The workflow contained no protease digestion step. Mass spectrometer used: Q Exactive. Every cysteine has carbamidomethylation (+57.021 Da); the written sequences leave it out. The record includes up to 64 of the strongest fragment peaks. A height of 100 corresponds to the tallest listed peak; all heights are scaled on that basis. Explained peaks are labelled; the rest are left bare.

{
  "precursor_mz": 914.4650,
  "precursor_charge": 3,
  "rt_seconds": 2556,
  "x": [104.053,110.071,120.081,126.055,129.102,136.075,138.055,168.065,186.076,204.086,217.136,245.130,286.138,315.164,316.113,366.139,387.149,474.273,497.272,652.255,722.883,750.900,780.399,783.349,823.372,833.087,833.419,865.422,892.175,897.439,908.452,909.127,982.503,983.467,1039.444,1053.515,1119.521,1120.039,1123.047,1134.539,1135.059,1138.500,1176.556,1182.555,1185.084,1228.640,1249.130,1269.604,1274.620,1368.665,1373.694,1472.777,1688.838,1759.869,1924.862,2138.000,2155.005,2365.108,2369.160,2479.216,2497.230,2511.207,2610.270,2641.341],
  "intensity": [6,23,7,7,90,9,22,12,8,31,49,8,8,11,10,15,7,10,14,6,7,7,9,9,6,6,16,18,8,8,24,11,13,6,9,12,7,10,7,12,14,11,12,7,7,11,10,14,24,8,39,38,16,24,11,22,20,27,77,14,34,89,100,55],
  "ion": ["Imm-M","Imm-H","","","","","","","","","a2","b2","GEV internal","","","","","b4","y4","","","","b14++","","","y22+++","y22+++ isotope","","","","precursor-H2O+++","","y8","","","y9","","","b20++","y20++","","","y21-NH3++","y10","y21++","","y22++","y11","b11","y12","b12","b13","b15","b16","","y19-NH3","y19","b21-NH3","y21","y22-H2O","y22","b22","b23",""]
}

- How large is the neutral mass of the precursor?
  Using (m/z − 1.00728) × 3, the mass is 2740.373 Da.

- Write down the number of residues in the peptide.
  24 residues.

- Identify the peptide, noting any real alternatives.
  MIKTIETRDGEVVSEATQQQHEVL, probability 99%